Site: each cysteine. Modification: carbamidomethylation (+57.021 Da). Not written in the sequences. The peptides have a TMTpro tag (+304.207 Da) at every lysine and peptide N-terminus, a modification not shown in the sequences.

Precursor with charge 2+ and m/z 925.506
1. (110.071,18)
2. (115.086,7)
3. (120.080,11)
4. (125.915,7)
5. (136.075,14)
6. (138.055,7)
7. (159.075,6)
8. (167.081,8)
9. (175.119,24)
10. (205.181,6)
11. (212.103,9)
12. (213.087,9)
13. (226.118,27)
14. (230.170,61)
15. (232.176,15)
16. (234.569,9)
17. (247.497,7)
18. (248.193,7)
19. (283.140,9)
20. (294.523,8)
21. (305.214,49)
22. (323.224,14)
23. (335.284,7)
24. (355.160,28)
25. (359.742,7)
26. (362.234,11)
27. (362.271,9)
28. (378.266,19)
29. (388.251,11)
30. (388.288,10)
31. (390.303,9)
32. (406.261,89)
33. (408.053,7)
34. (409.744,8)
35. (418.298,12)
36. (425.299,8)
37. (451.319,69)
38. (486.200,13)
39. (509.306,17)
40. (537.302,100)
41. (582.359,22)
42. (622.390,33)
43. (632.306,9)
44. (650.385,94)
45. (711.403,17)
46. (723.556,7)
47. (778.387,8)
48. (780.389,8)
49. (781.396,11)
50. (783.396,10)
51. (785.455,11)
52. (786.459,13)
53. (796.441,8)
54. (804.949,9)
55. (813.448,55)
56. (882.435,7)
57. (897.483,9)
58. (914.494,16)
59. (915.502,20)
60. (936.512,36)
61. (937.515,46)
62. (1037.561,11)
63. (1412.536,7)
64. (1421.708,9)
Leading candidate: TMLYTPQEMK
Reliability: 0.99
Modified residues: only the fixed ones; Chemical formula: C70[13C]14H138N14[15N]4O23S2; Monoisotopic mass: 1848.9975 Da; Bonds covered: 8 of 9; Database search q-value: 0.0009; Neutral mass: 1848.997 Da; Residues whose order the peaks leave open: P6-Q7
Identified fragments: 451.319 y1, 582.359 y2, 711.403 y3, 936.512 y5, 1037.561 y6, 406.261 b1, 537.302 b2, 650.385 b3, 813.448 b4, 914.494 b5, 378.266 a1, 509.306 a2, 622.390 a3, 785.455 a4, 226.118 int PQ, 355.160 int PQE, 486.200 int PQEM, 136.075 immonium Y, 305.214 tag ion

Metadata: The analysed material came from Mus musculus. The sample: material: chondrocytes; extract: total protein (unenriched); fraction: 12. Digestion of the proteins employed trypsin. Data acquired on Orbitrap Fusion Lumos.